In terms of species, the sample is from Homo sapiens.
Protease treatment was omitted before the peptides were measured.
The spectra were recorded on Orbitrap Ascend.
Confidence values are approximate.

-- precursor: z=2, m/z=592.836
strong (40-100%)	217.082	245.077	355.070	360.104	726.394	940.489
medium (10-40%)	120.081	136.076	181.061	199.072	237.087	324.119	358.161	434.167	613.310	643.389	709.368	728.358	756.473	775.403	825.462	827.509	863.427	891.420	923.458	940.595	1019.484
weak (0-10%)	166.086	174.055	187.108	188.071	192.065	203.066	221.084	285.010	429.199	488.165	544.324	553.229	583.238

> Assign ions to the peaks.
544.324 y4; 643.389 y5 +V; 756.473 y6 +L; 827.509 y7 +A; 940.595 y8 +L; 245.077 b2 +DE; 358.161 b3 +L; 429.199 b4 +A; 217.082 a2

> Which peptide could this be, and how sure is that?
DELALVRQQL
Probability: 99%
Apparently also in the isolation window: DEDVLRYQF, 2+, precursor 592.78. Ions: 166.086 y1; 360.104 b3; 613.310 y4; 726.394 y5; 728.358 b6; 825.462 y6; 891.420 b7; 940.489 y7; 1019.484 b8